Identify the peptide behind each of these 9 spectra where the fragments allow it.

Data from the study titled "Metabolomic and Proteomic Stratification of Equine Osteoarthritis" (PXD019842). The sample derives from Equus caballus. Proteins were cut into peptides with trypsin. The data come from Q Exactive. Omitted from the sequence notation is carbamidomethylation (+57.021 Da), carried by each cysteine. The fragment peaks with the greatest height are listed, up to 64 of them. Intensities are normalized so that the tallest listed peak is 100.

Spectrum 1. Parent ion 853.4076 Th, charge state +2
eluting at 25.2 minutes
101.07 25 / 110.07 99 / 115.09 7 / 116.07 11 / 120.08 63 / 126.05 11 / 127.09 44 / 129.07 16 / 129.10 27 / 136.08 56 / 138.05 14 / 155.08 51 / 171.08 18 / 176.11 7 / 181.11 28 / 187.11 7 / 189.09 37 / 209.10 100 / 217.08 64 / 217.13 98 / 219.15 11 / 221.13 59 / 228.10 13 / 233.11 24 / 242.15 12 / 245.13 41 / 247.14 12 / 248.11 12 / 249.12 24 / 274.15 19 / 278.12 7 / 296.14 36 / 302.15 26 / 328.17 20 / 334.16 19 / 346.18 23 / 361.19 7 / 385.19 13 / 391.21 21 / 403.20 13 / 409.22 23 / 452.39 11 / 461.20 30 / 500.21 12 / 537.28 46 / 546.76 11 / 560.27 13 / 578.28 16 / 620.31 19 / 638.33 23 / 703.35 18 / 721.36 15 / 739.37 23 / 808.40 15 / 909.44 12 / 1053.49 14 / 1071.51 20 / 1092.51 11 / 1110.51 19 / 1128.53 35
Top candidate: HASLQTTSTGSGPFTDV
Probability: 0.99
Other contenders: none in contention
Cleavages seen: 10 of 16
Observed mass: 1704.801 Da
Order taken from the database: H1-A2, S8-S11, P13-F14, D16-V17
Peak labels:
101.07 25 <immonium Q> / 110.07 99 <immonium H> / 115.09 7 <?> / 116.07 11 <?> / 120.08 63 <immonium F> / 126.05 11 <?> / 127.09 44 <GP-CO internal> / 129.07 16 <?> / 129.10 27 <?> / 136.08 56 <?> / 138.05 14 <?> / 155.08 51 <GP internal> / 171.08 18 <TS-H2O internal> / 176.11 7 <?> / 181.11 28 <a2> / 187.11 7 <?> / 189.09 37 <TS internal> / 209.10 100 <b2> / 217.08 64 <TD internal> / 217.13 98 <PF-CO internal> / 219.15 11 <?> / 221.13 59 <FT-CO internal> / 228.10 13 <?> / 233.11 24 <y2> / 242.15 12 <LQ internal> / 245.13 41 <PF internal> / 247.14 12 <?> / 248.11 12 <?> / 249.12 24 <FT internal> / 274.15 19 <?> / 278.12 7 <b3-H2O> / 296.14 36 <b3> / 302.15 26 <GPF internal> / 328.17 20 <PFT-H2O internal> / 334.16 19 <y3> / 346.18 23 <PFT internal> / 361.19 7 <?> / 385.19 13 <?> / 391.21 21 <b4-H2O> / 403.20 13 <GPFT internal> / 409.22 23 <b4> / 452.39 11 <?> / 461.20 30 <PFTD internal> / 500.21 12 <?> / 537.28 46 <b5> / 546.76 11 <?> / 560.27 13 <y5-H2O> / 578.28 16 <y5> / 620.31 19 <b6-H2O> / 638.33 23 <b6> / 703.35 18 <?> / 721.36 15 <b7-H2O> / 739.37 23 <b7> / 808.40 15 <b8-H2O> / 909.44 12 <b9-H2O> / 1053.49 14 <b11-H2O> / 1071.51 20 <b11> / 1092.51 11 <?> / 1110.51 19 <b12-H2O> / 1128.53 35 <b12>

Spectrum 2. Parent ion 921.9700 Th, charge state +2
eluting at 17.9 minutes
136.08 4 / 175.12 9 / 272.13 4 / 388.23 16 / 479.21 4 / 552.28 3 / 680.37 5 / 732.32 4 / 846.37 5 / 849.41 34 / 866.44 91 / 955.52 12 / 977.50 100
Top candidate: no peptide assigned
Observed mass: 1841.925 Da

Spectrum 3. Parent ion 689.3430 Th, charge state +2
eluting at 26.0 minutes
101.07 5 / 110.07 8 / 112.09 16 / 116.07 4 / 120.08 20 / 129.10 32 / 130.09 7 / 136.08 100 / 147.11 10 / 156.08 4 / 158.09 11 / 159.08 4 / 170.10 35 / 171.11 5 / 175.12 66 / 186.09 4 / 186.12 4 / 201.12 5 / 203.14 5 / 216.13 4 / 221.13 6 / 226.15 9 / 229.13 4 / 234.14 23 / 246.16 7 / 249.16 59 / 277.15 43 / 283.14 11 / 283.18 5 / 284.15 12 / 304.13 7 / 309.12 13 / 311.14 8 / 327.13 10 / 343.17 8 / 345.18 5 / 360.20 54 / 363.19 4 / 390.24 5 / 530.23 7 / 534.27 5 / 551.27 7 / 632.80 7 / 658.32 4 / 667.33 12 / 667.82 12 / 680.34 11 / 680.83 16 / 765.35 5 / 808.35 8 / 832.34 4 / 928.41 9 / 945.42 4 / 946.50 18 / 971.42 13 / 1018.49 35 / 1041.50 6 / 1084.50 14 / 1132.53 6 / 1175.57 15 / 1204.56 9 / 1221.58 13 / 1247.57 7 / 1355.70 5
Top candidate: IYLYTLNDNAR with a sodium ion in place of a proton (+21.982 Da) (unlocalised)
Probability: 0.90
Other contenders: none in contention
Observed mass: 1376.671 Da
Peak labels:
101.07 5 <?> / 110.07 8 <?> / 112.09 16 <immonium R-NH3> / 116.07 4 <?> / 120.08 20 <?> / 129.10 32 <?> / 130.09 7 <?> / 136.08 100 <immonium Y> / 147.11 10 <?> / 156.08 4 <?> / 158.09 11 <y1-NH3> / 159.08 4 <?> / 170.10 35 <?> / 171.11 5 <?> / 175.12 66 <y1> / 186.09 4 <NA internal> / 186.12 4 <?> / 201.12 5 <?> / 203.14 5 <?> / 216.13 4 <?> / 221.13 6 <?> / 226.15 9 <?> / 229.13 4 <y2-NH3> / 234.14 23 <?> / 246.16 7 <y2> / 249.16 59 <a2> / 277.15 43 <b2> / 283.14 11 <?> / 283.18 5 <?> / 284.15 12 <?> / 304.13 7 <?> / 309.12 13 <?> / 311.14 8 <?> / 327.13 10 <?> / 343.17 8 <y3-NH3> / 345.18 5 <?> / 360.20 54 <y3> / 363.19 4 <?> / 390.24 5 <b3> / 530.23 7 <?> / 534.27 5 <?> / 551.27 7 <y9^2+> / 632.80 7 <y10^2+> / 658.32 4 <?> / 667.33 12 <?> / 667.82 12 <?> / 680.34 11 <precursor-H2O^2+> / 680.83 16 <precursor-NH3^2+> / 765.35 5 <?> / 808.35 8 <y7-NH3> / 832.34 4 <?> / 928.41 9 <?> / 945.42 4 <?> / 946.50 18 <?> / 971.42 13 <y8-NH3> / 1018.49 35 <b8> / 1041.50 6 <?> / 1084.50 14 <y9-NH3> / 1132.53 6 <b9> / 1175.57 15 <?> / 1204.56 9 <?> / 1221.58 13 <?> / 1247.57 7 <y10-NH3> / 1355.70 5 <?>

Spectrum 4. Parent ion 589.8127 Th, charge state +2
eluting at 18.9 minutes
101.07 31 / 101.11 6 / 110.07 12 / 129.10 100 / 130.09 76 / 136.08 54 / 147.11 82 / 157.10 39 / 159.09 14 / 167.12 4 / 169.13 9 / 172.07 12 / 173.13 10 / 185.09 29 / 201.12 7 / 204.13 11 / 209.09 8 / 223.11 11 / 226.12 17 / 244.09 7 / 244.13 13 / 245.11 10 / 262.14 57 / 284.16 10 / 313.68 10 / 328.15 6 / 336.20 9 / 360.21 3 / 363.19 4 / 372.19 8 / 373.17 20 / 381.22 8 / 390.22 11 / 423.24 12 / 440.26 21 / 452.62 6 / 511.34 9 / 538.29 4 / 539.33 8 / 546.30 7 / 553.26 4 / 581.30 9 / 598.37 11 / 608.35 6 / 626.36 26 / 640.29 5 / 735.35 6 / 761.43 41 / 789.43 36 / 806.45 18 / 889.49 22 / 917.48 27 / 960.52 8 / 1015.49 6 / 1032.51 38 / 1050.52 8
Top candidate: SPVRVSYQDK
Probability: 0.99
Other contenders: none in contention
Cleavages seen: 9 of 9
Observed mass: 1177.611 Da
Order taken from the database: none
Peak labels:
101.07 31 <immonium Q> / 101.11 6 <immonium K> / 110.07 12 <?> / 129.10 100 <y1-H2O> / 130.09 76 <y1-NH3> / 136.08 54 <immonium Y> / 147.11 82 <y1> / 157.10 39 <a2> / 159.09 14 <?> / 167.12 4 <?> / 169.13 9 <?> / 172.07 12 <?> / 173.13 10 <?> / 185.09 29 <b2> / 201.12 7 <?> / 204.13 11 <?> / 209.09 8 <?> / 223.11 11 <?> / 226.12 17 <?> / 244.09 7 <QD internal> / 244.13 13 <y2-H2O> / 245.11 10 <y2-NH3> / 262.14 57 <y2> / 284.16 10 <b3> / 313.68 10 <b6^2+> / 328.15 6 <?> / 336.20 9 <?> / 360.21 3 <?> / 363.19 4 <?> / 372.19 8 <y3-H2O> / 373.17 20 <y3-NH3> / 381.22 8 <?> / 390.22 11 <?> / 423.24 12 <b4-NH3> / 440.26 21 <b4> / 452.62 6 <?> / 511.34 9 <a5> / 538.29 4 <?> / 539.33 8 <b5> / 546.30 7 <y9^2+> / 553.26 4 <y4> / 581.30 9 <precursor-NH3^2+> / 598.37 11 <a6> / 608.35 6 <b6-H2O> / 626.36 26 <b6> / 640.29 5 <y5> / 735.35 6 <?> / 761.43 41 <a7> / 789.43 36 <b7> / 806.45 18 <?> / 889.49 22 <a8> / 917.48 27 <b8> / 960.52 8 <?> / 1015.49 6 <b9-NH3> / 1032.51 38 <b9> / 1050.52 8 <?>

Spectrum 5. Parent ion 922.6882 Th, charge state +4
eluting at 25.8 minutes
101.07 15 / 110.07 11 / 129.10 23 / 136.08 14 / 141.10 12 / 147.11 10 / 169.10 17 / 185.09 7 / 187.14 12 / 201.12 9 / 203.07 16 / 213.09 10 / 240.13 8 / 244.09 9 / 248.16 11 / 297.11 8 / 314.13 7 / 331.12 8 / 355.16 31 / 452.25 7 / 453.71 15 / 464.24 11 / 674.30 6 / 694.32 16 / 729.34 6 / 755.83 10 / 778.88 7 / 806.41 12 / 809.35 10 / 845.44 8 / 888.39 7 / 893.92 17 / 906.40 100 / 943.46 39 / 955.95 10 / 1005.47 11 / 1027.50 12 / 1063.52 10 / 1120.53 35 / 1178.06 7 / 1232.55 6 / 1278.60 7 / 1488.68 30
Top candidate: TLDPEHLGQN(-nh3)GVQREEVPAADLSDQVPDTESETK
Probability: 0.20
Other contenders: TLDPEHLGQ(-nh3)NGVQREEVPAADLSDQVPDTESETK, probability 0.10; TLDPEHLGQNGVQ(-nh3)REEVPAADLSDQVPDTESETK, probability 0.10
Observed mass: 3686.724 Da
Peak labels under the best match:
101.07 15 <immonium Q> / 110.07 11 <immonium H> / 129.10 23 <y1-H2O> / 136.08 14 <?> / 141.10 12 <PA-CO internal> / 147.11 10 <y1> / 169.10 17 <PA internal> / 185.09 7 <DP-CO internal> / 187.14 12 <a2> / 201.12 9 <LS internal> / 203.07 16 <SD internal> / 213.09 10 <DP internal> / 240.13 8 <PAA internal> / 244.09 9 <DQ internal> / 248.16 11 <y2> / 297.11 8 <?> / 314.13 7 <PDT internal> / 331.12 8 <SDQ internal> / 355.16 31 <PAAD internal> / 452.25 7 <?> / 453.71 15 <y8^2+> / 464.24 11 <y4> / 674.30 6 <?> / 694.32 16 <y6> / 729.34 6 <?> / 755.83 10 <?> / 778.88 7 <?> / 806.41 12 <b7> / 809.35 10 <y7> / 845.44 8 <?> / 888.39 7 <y8-H2O> / 893.92 17 <b16^2+> / 906.40 100 <y8> / 943.46 39 <b17^2+> / 955.95 10 <?> / 1005.47 11 <y9> / 1027.50 12 <b19^2+> / 1063.52 10 <?> / 1120.53 35 <b21^2+> / 1178.06 7 <?> / 1232.55 6 <?> / 1278.60 7 <?> / 1488.68 30 <?>

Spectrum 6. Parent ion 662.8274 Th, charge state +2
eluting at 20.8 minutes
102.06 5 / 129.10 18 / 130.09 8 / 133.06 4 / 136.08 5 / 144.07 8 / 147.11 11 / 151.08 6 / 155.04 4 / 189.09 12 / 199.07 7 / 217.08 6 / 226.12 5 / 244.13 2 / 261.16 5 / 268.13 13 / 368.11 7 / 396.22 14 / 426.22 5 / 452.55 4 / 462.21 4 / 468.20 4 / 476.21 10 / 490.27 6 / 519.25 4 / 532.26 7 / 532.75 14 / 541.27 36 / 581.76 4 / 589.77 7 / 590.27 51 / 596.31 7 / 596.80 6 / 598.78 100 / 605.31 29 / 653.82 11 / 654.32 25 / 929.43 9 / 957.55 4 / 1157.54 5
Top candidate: DTEGLRQELNK with a sodium ion in place of a proton (+21.982 Da) (unlocalised)
Probability: 0.90
Other contenders: none in contention
Observed mass: 1323.640 Da
Peak labels:
102.06 5 <immonium E> / 129.10 18 <y1-H2O> / 130.09 8 <y1-NH3> / 133.06 4 <?> / 136.08 5 <?> / 144.07 8 <?> / 147.11 11 <y1> / 151.08 6 <?> / 155.04 4 <?> / 189.09 12 <a2> / 199.07 7 <b2-H2O> / 217.08 6 <b2> / 226.12 5 <?> / 244.13 2 <y2-NH3> / 261.16 5 <y2> / 268.13 13 <?> / 368.11 7 <b3> / 396.22 14 <?> / 426.22 5 <?> / 452.55 4 <?> / 462.21 4 <?> / 468.20 4 <?> / 476.21 10 <b8^2+> / 490.27 6 <?> / 519.25 4 <?> / 532.26 7 <?> / 532.75 14 <b9^2+> / 541.27 36 <?> / 581.76 4 <?> / 589.77 7 <b10^2+> / 590.27 51 <?> / 596.31 7 <y10-H2O^2+> / 596.80 6 <y10-NH3^2+> / 598.78 100 <?> / 605.31 29 <y10^2+> / 653.82 11 <precursor-H2O^2+> / 654.32 25 <precursor-NH3^2+> / 929.43 9 <?> / 957.55 4 <y8> / 1157.54 5 <?>

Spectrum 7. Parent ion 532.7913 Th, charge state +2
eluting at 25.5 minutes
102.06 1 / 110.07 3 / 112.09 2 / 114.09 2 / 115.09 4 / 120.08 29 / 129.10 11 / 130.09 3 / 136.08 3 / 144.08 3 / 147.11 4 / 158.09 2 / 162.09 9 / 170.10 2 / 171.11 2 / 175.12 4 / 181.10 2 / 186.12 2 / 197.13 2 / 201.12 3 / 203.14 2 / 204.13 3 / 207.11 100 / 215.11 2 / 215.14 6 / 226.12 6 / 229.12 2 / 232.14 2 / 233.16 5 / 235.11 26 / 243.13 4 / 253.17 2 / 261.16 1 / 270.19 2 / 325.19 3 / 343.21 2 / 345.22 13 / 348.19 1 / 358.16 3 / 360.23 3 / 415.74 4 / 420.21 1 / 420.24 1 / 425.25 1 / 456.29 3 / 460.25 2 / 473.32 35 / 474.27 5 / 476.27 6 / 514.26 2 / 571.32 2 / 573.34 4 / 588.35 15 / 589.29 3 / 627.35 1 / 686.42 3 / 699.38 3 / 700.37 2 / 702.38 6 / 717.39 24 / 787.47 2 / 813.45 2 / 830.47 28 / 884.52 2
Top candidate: SFLEDLRGK
Probability: 0.99
Other contenders: none in contention
Cleavages seen: 7 of 8
Observed mass: 1063.568 Da
Order taken from the database: S1-F2
Peak labels:
102.06 1 <immonium E> / 110.07 3 <?> / 112.09 2 <immonium R-NH3> / 114.09 2 <?> / 115.09 4 <?> / 120.08 29 <immonium F> / 129.10 11 <y1-H2O> / 130.09 3 <y1-NH3> / 136.08 3 <?> / 144.08 3 <?> / 147.11 4 <y1> / 158.09 2 <?> / 162.09 9 <?> / 170.10 2 <?> / 171.11 2 <?> / 175.12 4 <?> / 181.10 2 <?> / 186.12 2 <y2-H2O> / 197.13 2 <?> / 201.12 3 <DL-CO internal> / 203.14 2 <?> / 204.13 3 <y2> / 207.11 100 <a2> / 215.11 2 <?> / 215.14 6 <LE-CO internal> / 226.12 6 <?> / 229.12 2 <DL internal> / 232.14 2 <?> / 233.16 5 <FL-CO internal> / 235.11 26 <b2> / 243.13 4 <LE internal> / 253.17 2 <?> / 261.16 1 <FL internal> / 270.19 2 <LR internal> / 325.19 3 <?> / 343.21 2 <y3-NH3> / 345.22 13 <?> / 348.19 1 <b3> / 358.16 3 <LED internal> / 360.23 3 <y3> / 415.74 4 <y7^2+> / 420.21 1 <?> / 420.24 1 <?> / 425.25 1 <?> / 456.29 3 <y4-NH3> / 460.25 2 <?> / 473.32 35 <y4> / 474.27 5 <?> / 476.27 6 <?> / 514.26 2 <EDLR internal> / 571.32 2 <y5-NH3> / 573.34 4 <?> / 588.35 15 <y5> / 589.29 3 <?> / 627.35 1 <?> / 686.42 3 <?> / 699.38 3 <y6-H2O> / 700.37 2 <?> / 702.38 6 <?> / 717.39 24 <y6> / 787.47 2 <?> / 813.45 2 <y7-NH3> / 830.47 28 <y7> / 884.52 2 <?>

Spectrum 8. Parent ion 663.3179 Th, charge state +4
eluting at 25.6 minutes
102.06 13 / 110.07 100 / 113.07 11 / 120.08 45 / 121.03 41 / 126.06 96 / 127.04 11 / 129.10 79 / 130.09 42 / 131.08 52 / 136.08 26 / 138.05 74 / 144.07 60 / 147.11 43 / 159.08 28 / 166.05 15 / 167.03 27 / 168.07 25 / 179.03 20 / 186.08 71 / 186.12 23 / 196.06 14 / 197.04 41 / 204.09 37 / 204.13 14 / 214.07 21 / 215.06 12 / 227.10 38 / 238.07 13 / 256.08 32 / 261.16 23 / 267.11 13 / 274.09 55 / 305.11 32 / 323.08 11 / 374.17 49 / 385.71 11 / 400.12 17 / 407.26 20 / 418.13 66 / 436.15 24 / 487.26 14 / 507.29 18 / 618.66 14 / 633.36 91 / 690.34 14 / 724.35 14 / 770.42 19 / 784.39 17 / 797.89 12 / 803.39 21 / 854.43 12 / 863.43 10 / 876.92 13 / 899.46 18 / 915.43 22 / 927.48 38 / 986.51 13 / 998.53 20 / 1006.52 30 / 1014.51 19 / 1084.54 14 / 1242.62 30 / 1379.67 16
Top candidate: FIFSSPVGCKPEQQMM(ox)YAGSKNK
Probability: 0.20
Other contenders: FIFSSPVGCKPEQQM(ox)MYAGSKNK, probability 0.20
Observed mass: 2649.242 Da
Peak labels under the best match:
102.06 13 <immonium E> / 110.07 100 <?> / 113.07 11 <?> / 120.08 45 <immonium F> / 121.03 41 <?> / 126.06 96 <?> / 127.04 11 <?> / 129.10 79 <y1-H2O> / 130.09 42 <y1-NH3> / 131.08 52 <y2^2+> / 136.08 26 <immonium Y> / 138.05 74 <?> / 144.07 60 <?> / 147.11 43 <y1> / 159.08 28 <?> / 166.05 15 <?> / 167.03 27 <?> / 168.07 25 <?> / 179.03 20 <?> / 186.08 71 <?> / 186.12 23 <?> / 196.06 14 <?> / 197.04 41 <?> / 204.09 37 <?> / 204.13 14 <?> / 214.07 21 <?> / 215.06 12 <?> / 227.10 38 <?> / 238.07 13 <?> / 256.08 32 <?> / 261.16 23 <b2> / 267.11 13 <?> / 274.09 55 <?> / 305.11 32 <?> / 323.08 11 <?> / 374.17 49 <?> / 385.71 11 <?> / 400.12 17 <?> / 407.26 20 <?> / 418.13 66 <?> / 436.15 24 <?> / 487.26 14 <?> / 507.29 18 <?> / 618.66 14 <?> / 633.36 91 <?> / 690.34 14 <?> / 724.35 14 <?> / 770.42 19 <?> / 784.39 17 <?> / 797.89 12 <?> / 803.39 21 <b14^2+> / 854.43 12 <?> / 863.43 10 <?> / 876.92 13 <?> / 899.46 18 <?> / 915.43 22 <?> / 927.48 38 <?> / 986.51 13 <?> / 998.53 20 <?> / 1006.52 30 <?> / 1014.51 19 <?> / 1084.54 14 <?> / 1242.62 30 <?> / 1379.67 16 <?>

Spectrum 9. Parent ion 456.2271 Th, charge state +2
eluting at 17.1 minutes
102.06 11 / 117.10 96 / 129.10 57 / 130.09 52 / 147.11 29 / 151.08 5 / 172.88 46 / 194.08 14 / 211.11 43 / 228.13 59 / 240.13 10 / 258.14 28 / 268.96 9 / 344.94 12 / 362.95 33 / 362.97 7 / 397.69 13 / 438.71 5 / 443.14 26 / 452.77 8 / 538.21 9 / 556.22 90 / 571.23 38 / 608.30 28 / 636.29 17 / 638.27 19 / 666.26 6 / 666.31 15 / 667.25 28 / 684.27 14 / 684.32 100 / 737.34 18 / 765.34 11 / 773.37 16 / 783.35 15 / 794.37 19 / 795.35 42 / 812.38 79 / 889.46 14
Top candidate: VQLSGEEK, carrying a sodium ion in place of a proton (+21.982 Da) at an undetermined site
Probability: 0.90
Other contenders: none in contention
Observed mass: 910.440 Da
Peak labels:
102.06 11 <immonium E> / 117.10 96 <?> / 129.10 57 <y1-H2O> / 130.09 52 <y1-NH3> / 147.11 29 <y1> / 151.08 5 <?> / 172.88 46 <?> / 194.08 14 <?> / 211.11 43 <b2-NH3> / 228.13 59 <b2> / 240.13 10 <?> / 258.14 28 <y2-H2O> / 268.96 9 <?> / 344.94 12 <?> / 362.95 33 <?> / 362.97 7 <?> / 397.69 13 <y7-H2O^2+> / 438.71 5 <?> / 443.14 26 <?> / 452.77 8 <?> / 538.21 9 <?> / 556.22 90 <?> / 571.23 38 <y5> / 608.30 28 <a6> / 636.29 17 <b6> / 638.27 19 <?> / 666.26 6 <?> / 666.31 15 <y6-H2O> / 667.25 28 <?> / 684.27 14 <?> / 684.32 100 <y6> / 737.34 18 <a7> / 765.34 11 <b7> / 773.37 16 <?> / 783.35 15 <?> / 794.37 19 <y7-H2O> / 795.35 42 <y7-NH3> / 812.38 79 <y7> / 889.46 14 <?>